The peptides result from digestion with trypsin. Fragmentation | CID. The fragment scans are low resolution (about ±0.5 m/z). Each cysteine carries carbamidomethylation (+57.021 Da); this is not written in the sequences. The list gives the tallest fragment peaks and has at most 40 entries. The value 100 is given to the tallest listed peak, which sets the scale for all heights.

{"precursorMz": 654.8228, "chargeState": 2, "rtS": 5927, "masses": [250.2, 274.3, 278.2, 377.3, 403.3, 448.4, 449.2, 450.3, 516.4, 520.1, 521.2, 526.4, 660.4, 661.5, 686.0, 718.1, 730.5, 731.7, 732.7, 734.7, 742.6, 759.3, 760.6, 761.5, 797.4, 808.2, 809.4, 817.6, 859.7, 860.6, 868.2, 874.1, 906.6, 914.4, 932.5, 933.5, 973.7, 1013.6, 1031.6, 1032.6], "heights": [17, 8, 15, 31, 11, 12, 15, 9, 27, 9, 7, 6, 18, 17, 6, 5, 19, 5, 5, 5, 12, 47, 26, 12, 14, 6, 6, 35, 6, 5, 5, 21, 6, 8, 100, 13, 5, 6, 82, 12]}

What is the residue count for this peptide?
Its length is 11 residues.

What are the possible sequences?
NYVDSVDIEVR - almost certain, 99%

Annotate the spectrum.
- 250.2: a2
- 274.3: y2
- 278.2: b2
- 377.3: b3
- 403.3: y3
- 516.4: y4
- 660.4: b6-H2O
- 730.5: y6
- 817.6: y7
- 906.6: b8
- 914.4: y8-H2O
- 932.5: y8
- 933.5: y8 M+1
- 1013.6: y9-H2O
- 1031.6: y9
- 1032.6: y9 M+1